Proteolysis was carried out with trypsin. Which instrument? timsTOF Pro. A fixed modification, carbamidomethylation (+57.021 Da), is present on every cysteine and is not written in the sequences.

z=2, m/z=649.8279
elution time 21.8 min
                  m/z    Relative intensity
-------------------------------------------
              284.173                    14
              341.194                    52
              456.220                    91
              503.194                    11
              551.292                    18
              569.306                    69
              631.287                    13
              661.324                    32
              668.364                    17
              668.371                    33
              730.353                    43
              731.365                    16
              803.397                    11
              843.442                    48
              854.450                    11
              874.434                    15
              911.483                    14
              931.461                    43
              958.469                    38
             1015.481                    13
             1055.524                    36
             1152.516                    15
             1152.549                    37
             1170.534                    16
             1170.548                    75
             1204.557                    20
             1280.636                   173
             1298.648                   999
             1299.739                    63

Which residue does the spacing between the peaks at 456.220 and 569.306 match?
A difference of 113.086 is observed; it matches leucine or isoleucine (L/I), residue mass 113.084.

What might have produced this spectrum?
1) KDGSGWVLN[Deamidated]GHK: 99%

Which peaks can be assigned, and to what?
- 284.173: y2
- 341.194: y3
- 456.220: y4
- 569.306: y5
- 668.371: y6
- 854.450: y7
- 911.483: y8
- 1055.524: y10
- 1170.548: y11
- 631.287: b6
- 730.353: b7
- 843.442: b8
- 958.469: b9
- 1015.481: b10
- 1152.549: b11
- 1298.648: precursor

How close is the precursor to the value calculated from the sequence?
Error in ppm: -0.2 (calculated m/z 649.8280).

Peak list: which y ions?
y2, y3, y4, y5, y6, y7, y8, y10 and y11.

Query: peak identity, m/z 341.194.
m/z 341.194 is due to y3, that is, the last 3 residues (GHK), charge 1+.

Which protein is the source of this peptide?
Acyl-CoA dehydrogenase, short-chain specific (CCNA_01369, A0A0H3C7X5), residues 143 to 154.